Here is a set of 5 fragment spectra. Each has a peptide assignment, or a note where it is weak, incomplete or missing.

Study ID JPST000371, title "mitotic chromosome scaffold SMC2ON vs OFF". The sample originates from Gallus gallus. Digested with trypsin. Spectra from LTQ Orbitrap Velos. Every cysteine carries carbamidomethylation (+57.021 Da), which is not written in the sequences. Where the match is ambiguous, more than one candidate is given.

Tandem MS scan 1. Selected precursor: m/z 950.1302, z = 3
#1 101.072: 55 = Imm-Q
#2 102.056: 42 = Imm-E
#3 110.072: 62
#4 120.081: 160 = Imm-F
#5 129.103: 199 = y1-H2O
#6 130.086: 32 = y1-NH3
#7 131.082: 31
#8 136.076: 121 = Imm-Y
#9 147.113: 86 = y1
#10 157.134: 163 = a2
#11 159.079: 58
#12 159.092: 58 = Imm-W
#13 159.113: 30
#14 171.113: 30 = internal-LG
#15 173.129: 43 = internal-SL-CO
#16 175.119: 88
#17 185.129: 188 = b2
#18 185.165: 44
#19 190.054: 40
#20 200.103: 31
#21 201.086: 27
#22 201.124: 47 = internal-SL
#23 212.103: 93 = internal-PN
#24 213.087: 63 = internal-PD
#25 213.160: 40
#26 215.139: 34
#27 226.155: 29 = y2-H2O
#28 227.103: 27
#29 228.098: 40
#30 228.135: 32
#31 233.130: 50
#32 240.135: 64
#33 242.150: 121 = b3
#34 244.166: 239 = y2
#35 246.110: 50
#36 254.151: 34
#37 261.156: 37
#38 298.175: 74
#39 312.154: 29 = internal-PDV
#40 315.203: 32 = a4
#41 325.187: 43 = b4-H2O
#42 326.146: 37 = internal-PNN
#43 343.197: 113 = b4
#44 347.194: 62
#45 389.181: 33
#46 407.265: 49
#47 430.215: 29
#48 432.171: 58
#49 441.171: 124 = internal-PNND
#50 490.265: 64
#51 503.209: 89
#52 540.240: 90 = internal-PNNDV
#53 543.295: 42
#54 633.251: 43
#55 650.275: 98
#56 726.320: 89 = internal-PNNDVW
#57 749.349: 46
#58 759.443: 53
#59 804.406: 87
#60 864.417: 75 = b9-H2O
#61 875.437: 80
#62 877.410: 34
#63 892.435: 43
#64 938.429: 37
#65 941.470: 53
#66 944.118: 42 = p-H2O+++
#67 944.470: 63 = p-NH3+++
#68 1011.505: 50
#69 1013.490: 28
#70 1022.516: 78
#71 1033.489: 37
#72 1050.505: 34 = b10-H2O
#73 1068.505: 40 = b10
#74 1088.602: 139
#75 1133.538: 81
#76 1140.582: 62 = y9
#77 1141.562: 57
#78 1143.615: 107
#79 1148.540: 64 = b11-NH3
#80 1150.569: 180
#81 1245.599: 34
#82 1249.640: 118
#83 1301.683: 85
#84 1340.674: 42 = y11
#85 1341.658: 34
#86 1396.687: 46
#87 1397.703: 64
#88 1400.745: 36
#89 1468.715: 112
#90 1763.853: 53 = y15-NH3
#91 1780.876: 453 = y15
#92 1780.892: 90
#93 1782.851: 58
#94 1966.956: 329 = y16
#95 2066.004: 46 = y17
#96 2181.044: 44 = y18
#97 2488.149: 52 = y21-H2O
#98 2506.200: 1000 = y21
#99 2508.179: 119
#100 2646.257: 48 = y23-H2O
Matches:
* ALGTPNNDVWPDVESLQDYKNTFPK | probable
Elemental formula: C128H190N32O42
Species: Gallus gallus
Observed mass: 2847.369 Da
Order not fixed by the main ion series: A1-L2, P5-N7, P11-E14, S15-L16, Q17-F23

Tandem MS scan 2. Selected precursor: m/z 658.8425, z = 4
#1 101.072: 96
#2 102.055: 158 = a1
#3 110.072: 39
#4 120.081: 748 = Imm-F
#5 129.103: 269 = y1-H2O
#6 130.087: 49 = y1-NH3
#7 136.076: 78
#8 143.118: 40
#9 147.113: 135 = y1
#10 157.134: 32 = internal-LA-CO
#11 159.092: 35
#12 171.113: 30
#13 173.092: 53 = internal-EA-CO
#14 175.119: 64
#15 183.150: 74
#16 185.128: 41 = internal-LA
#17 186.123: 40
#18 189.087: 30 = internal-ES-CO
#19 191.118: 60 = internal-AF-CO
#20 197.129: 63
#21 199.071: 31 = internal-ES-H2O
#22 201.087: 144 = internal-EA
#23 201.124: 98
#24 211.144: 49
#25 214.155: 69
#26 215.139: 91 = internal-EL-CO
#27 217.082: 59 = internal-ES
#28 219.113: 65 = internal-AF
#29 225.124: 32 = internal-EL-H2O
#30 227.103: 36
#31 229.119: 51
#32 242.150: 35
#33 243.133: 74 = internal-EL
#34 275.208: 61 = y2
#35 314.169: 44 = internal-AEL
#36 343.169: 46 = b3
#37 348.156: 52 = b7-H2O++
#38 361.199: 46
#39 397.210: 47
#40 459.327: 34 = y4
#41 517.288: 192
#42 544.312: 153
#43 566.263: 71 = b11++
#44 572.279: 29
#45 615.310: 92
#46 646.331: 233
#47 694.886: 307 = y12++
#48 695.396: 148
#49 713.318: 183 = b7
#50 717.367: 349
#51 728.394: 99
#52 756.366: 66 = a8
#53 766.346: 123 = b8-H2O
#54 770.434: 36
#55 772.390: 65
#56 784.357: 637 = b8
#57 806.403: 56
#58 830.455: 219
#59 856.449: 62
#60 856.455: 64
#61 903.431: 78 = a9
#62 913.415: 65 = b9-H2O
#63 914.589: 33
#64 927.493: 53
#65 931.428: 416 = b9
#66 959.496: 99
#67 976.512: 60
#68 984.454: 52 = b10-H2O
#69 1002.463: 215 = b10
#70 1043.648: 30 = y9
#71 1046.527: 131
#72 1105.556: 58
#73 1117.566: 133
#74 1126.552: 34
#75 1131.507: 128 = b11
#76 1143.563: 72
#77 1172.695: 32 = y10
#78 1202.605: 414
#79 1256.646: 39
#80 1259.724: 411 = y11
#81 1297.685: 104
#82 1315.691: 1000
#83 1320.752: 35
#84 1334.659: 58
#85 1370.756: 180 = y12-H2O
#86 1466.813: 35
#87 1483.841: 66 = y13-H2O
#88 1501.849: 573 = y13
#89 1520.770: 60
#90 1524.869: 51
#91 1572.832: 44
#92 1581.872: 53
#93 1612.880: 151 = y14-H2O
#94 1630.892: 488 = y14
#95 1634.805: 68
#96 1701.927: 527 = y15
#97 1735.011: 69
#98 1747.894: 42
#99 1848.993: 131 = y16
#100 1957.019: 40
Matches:
* EGRPSGEAFAELESEEDVKLALKK | confident
Elemental formula: C114H186N30O41
Observed mass: 2631.341 Da
Order not fixed by the main ion series: E1-R3, P4-E7, E16-L20, A21-L22

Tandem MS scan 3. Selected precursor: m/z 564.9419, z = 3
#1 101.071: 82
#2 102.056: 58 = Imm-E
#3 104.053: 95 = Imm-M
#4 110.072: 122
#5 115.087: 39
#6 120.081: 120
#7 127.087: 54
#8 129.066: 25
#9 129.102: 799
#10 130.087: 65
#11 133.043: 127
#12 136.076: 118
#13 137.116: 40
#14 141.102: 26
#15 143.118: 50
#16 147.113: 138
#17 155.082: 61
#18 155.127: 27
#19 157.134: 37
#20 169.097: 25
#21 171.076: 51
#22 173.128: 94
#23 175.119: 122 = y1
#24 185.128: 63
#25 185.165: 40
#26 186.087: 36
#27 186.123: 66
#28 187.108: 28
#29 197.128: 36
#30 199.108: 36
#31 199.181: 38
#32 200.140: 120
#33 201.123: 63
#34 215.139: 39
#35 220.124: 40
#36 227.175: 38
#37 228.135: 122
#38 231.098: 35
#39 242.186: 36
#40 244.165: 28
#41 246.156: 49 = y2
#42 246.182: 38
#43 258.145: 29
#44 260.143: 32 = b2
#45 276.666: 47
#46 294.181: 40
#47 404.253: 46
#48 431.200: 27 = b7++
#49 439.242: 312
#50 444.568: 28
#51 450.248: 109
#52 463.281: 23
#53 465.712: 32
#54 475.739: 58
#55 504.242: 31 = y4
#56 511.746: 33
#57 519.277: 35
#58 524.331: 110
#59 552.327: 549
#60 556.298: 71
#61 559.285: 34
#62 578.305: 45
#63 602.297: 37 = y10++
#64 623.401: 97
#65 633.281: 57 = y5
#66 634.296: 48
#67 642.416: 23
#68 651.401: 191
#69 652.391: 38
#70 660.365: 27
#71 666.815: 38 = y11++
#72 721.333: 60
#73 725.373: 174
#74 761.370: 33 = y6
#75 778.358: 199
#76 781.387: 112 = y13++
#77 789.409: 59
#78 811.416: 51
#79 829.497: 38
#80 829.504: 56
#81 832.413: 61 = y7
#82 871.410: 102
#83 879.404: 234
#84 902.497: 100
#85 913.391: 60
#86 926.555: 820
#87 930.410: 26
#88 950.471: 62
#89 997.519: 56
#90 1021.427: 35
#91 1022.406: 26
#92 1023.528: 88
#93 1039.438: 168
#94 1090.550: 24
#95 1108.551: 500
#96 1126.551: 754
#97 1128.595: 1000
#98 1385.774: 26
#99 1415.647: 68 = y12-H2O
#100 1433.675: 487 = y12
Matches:
* MKTEEELAKEEEAR | probable
Elemental formula: C69H117N19O28S
Species: Gallus gallus
Observed mass: 1691.804 Da
Order not fixed by the main ion series: E5-L7

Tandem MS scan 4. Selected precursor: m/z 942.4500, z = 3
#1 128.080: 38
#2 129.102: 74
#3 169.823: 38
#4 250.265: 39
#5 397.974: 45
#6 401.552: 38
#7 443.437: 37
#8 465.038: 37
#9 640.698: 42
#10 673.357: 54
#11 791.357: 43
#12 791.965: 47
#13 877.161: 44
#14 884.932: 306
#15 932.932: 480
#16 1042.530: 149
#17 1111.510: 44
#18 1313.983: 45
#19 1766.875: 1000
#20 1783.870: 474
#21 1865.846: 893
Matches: unidentified
Observed mass: 2824.328 Da

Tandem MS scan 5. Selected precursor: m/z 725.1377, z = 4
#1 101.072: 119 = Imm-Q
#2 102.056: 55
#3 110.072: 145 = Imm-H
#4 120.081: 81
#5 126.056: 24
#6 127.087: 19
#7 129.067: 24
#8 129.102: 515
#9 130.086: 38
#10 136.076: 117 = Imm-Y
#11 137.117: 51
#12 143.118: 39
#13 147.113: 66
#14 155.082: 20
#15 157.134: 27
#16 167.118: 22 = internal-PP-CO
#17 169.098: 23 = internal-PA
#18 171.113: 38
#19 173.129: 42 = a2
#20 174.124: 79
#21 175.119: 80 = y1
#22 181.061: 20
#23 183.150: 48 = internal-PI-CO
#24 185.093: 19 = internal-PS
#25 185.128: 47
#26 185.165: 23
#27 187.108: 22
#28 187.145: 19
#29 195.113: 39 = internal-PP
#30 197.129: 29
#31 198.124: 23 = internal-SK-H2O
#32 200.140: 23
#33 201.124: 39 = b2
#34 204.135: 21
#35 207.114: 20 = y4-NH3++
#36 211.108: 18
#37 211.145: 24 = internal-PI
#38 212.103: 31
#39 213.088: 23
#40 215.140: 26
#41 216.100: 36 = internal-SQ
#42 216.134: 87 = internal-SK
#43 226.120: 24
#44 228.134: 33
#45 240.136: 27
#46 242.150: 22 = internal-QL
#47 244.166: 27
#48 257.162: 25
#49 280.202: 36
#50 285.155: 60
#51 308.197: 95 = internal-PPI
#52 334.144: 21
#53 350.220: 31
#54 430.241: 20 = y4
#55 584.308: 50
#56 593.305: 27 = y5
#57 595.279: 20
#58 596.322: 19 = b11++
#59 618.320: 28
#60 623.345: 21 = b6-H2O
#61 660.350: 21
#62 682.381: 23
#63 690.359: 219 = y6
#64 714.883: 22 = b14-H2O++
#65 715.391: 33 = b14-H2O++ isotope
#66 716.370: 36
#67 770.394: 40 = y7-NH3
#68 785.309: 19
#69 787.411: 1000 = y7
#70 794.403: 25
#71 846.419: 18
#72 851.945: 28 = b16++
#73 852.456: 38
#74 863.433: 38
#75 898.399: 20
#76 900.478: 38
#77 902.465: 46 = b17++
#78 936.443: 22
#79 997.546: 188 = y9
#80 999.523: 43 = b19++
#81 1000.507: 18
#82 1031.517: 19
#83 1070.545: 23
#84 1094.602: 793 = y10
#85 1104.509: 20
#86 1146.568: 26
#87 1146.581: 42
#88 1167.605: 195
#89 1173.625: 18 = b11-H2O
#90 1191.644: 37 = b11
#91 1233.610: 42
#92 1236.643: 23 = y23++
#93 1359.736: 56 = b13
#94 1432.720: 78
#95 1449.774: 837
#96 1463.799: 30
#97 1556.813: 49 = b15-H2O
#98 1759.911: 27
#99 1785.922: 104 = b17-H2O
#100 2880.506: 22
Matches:
* ISKPSQLQAHTPASQQTPPIPPYASPR | confident
Elemental formula: C129H205N37O39
Species: Gallus gallus
Observed mass: 2896.522 Da
Order not fixed by the main ion series: I1-S2, K3-P4, S5-T11, P12-A13, S14-Q16, A24-P26